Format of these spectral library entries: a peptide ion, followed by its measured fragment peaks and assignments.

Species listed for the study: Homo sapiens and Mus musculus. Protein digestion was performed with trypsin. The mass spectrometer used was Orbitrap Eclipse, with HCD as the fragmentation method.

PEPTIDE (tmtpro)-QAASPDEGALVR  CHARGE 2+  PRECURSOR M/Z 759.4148
1362.704 (58); 1361.699 (40); 1360.696 (27); 1356.686 (60); 1345.682 (14);
1343.676 (7); 1339.662 (17); 1288.661 (8); 1285.648 (6); 1213.617 (5);
1131.559 (11) <b9>; 1085.557 (27) <y11>; 1060.522 (5) <b8>; 1014.520 (14) <y10>; 943.484 (12) <y9>;
874.458 (12) <b6>; 856.451 (16) <y8>; 839.424 (6) <y8-NH3>; 682.341 (5); 662.379 (32) <b4>;
644.372 (100) <y6>; 583.272 (9) <int. PDEGAL>; 575.347 (18) <b3>; 515.330 (39) <y5>; 504.310 (16) <b2>;
470.188 (8) <int. PDEGA>; 433.273 (29) <b1>; 424.273 (6); 405.278 (9) <a1>; 399.151 (6) <int. PDEG>;
342.130 (7) <int. PDE>; 305.214 (12) <intact tag>; 258.108 (6) <int. EGA>; 257.161 (8) <y2-NH3>; 233.180 (7);
230.170 (7); 213.087 (8) <int. PD>; 181.476 (46); 175.119 (36) <y1>; 158.092 (5) <y1-NH3>
ID confidence: near certain

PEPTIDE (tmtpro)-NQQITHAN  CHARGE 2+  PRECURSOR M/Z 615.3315
1072.451 (16); 1069.439 (19); 890.508 (62); 889.505 (25) <b5>; 872.498 (48);
871.495 (16) <b5-H2O>; 845.482 (19); 789.461 (57); 788.458 (39) <b4>; 676.377 (100);
675.374 (99) <b3>; 647.379 (18) <a3>; 564.343 (13); 547.316 (51) <b2>; 445.758 (17);
436.284 (20); 419.257 (39) <b1>; 341.157 (23) <y3>; 338.190 (15); 310.151 (13) <int. THA>;
283.176 (17); 282.675 (16); 274.161 (26); 265.648 (14); 239.114 (35);
230.170 (13); 211.119 (19); 209.103 (48); 181.479 (79); 181.472 (18);
181.108 (15); 149.634 (13); 149.625 (26); 149.620 (25); 149.615 (31);
149.610 (69); 149.605 (63); 149.600 (25); 149.595 (26); 149.590 (22)
ID confidence: very likely